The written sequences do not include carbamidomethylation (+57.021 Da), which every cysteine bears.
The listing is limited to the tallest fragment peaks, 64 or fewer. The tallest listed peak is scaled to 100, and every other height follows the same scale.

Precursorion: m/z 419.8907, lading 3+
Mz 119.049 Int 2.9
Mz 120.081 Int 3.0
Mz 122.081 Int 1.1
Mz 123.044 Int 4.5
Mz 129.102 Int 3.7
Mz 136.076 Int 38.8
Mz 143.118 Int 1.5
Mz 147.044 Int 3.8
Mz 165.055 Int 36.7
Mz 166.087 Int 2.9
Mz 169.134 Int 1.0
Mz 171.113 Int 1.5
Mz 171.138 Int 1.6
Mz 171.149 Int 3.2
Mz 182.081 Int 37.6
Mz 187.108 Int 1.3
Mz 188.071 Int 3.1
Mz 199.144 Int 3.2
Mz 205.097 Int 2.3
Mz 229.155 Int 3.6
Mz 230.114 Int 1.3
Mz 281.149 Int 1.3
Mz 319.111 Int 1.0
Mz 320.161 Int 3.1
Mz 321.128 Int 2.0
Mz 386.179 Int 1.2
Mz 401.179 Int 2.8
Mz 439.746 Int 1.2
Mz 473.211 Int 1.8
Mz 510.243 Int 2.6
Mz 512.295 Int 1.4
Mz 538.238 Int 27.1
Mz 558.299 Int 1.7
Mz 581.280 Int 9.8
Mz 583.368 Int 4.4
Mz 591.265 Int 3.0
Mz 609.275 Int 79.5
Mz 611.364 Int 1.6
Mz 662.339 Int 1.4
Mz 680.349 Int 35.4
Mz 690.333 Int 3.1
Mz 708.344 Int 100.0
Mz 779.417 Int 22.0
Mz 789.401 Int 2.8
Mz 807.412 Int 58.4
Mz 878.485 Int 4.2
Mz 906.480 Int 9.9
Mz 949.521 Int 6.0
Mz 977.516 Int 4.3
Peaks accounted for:
- y1, 182.08
- y2, 281.15
- b3, 401.18
- b4, 538.24
- b5, 609.28
- b6, 708.34
- b7, 807.41
- b8, 906.48
- b9, 977.52
- b5-H2O, 591.27
- b6-H2O, 690.33
- b7-H2O, 789.40
- a4, 510.24
- a5, 581.28
- a6, 680.35
- a7, 779.42
- a8, 878.49
- a9, 949.52
- int. AV-CO, 143.12
- int. AV, 171.11
- int. VV-CO, 171.15
- int. VV, 199.14
- immonium Y, 136.08
Best match: ERDHAVVVAVY - high, 99%
Modifications: none; Formula: C56H88N16O17; Bonds covered: 8 of 10

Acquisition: Species of origin: Caenorhabditis elegans. Conditions of this sample: strain: syp-4::ha(ie29); gfp::cosa-1(meIs8); genotype: HA-tagged SYP-4, GFP-tagged COSA-1; material: meiotic nuclei from germline; time: young adult (48 hours after L1); medium: peptone-enriched nematode growth medium with E. coli OP50; treatment: bait: anti-HA antibody (SYP-4::HA); extract: anti-HA immunoprecipitation, in-gel digestion. The protease used was chymotrypsin.